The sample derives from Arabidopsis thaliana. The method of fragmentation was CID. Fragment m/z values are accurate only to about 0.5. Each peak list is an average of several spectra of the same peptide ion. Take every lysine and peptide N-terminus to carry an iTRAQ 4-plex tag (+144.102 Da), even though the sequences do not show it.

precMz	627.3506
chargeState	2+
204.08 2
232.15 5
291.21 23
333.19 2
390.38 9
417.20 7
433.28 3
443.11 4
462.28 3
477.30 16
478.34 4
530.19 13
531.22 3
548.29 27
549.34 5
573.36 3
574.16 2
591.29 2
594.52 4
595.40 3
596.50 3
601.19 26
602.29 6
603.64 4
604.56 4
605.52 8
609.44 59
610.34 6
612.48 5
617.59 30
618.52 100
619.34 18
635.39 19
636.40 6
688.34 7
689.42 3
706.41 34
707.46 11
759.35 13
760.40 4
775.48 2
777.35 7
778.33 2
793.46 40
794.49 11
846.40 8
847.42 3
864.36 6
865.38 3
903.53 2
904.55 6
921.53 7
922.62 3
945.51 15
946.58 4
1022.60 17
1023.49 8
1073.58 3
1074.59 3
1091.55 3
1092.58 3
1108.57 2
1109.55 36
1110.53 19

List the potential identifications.
STQSASASVK, very strong

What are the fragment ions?
204.08 a1, 232.15 b1, 291.21 y1, 333.19 b2, 390.38 y2, 433.28 a3, 477.30 y3, 478.34 y3 M+1, 530.19 b4-H2O, 548.29 b4 or y4, 591.29 a5, 601.19 b5-H2O, 618.52 precursor-H2O^2+, 635.39 y5, 636.40 y5 M+1, 706.41 y6, 707.46 y6 M+1, 759.35 b7-H2O, 775.48 y7-H2O, 777.35 b7, 778.33 b7 M+1, 793.46 y7, 794.49 y7 M+1, 846.40 b8-H2O, 864.36 b8, 865.38 b8 M+1, 903.53 y8-H2O, 904.55 y8-NH3, 921.53 y8, 922.62 y8 M+1, 945.51 b9-H2O, 1022.60 y9, 1023.49 y9 M+1

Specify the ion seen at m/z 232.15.
m/z 232.15 is identified as b1, representing the first residue (S), charge 1+.

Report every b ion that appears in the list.
b1, b2, b7 and b8.